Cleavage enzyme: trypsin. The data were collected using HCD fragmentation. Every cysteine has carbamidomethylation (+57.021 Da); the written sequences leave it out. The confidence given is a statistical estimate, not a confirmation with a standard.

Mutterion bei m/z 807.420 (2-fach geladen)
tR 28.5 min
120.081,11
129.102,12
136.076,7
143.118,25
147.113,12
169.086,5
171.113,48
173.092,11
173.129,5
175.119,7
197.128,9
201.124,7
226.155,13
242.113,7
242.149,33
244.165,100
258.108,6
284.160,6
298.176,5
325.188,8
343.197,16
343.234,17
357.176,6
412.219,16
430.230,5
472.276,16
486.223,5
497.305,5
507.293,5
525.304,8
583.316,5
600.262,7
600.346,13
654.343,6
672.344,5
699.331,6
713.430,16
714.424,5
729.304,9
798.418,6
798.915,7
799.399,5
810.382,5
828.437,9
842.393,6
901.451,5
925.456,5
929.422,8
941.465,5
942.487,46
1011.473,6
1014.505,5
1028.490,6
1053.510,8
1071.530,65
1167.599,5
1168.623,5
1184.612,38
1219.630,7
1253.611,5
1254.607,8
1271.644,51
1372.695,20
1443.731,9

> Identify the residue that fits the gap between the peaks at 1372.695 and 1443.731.
The gap amounts to 71.036; the matching residue is alanine (A) at residue mass 71.037.

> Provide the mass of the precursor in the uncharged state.
1612.825 Da, which is the difference m/z − 1.00728 multiplied by 2.

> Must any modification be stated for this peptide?
Yes. To report: deamidation on Q7.

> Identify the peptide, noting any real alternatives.
GLATSLQ[Deamidated]NDLQEVPK (very strong, 99%)

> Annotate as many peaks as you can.
147.11 → y1
244.17 → y2
343.23 → y3
472.28 → y4
828.44 → y7
942.49 → y8
1071.53 → y9
1184.61 → y10
1271.64 → y11
1372.70 → y12
1443.73 → y13
171.11 → b2
242.15 → b3
343.20 → b4
430.23 → b5
1014.51 → b10
129.10 → y1-H2O
226.16 → y2-H2O
925.46 → y8-NH3
1053.51 → y9-H2O
325.19 → b4-H2O
412.22 → b5-H2O
525.30 → b6-H2O
654.34 → b7-H2O
143.12 → a2
798.42 → parent-H2O 2+
798.92 → parent-NH3 2+
173.09 → internal-AT
173.13 → internal-SL-CO
197.13 → internal-VP
201.12 → internal-SL
258.11 → internal-QE
357.18 → internal-LQ[Deamidated]N

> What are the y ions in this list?
y1, y2, y3, y4, y7, y8, y9, y10, y11, y12 and y13.